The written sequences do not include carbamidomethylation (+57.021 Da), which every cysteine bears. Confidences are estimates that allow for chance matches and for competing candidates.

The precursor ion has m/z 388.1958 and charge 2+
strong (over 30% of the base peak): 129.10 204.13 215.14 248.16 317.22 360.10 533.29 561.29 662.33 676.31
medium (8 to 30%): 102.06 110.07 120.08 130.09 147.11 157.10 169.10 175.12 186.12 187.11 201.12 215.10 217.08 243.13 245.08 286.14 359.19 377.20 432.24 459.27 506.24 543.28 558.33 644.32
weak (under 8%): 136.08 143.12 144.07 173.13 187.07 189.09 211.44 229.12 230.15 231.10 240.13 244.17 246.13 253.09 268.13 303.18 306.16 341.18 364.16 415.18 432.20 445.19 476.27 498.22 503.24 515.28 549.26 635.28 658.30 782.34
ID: VDEDIGK (confidence 99%)
Modified residues: none | Calculated mass: 774.3759 Da | Matched intensity: 46% | From protein: Endoplasmin-like (LOC116304863, A0A6P8IX34) | Protein positions: 38-44 | Order not fixed by the main ion series: none
Ions assigned: y1 147.11, y2 204.13, y3 317.22, y4 432.24, y5 561.29, y6 676.31, b2 215.10, y1-H2O 129.10, y1-NH3 130.09, y2-H2O 186.12, y5-H2O 543.28, y6-H2O 658.30, a2 187.11, internal-DIG 286.14, internal-DED 360.10, internal-EDIG 415.18, imm. E 102.06

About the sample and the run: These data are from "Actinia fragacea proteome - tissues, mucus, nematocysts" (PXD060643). Organism: Actinia fragacea. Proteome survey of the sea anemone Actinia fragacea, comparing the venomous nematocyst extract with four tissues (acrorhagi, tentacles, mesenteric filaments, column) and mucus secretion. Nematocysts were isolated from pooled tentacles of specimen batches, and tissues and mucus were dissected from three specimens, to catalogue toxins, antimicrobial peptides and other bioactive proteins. Experimental condition: material: nematocysts; extract: SDT buffer protein extract, trypsin digest. The protease here was trypsin. MS instrument: Q Exactive HF.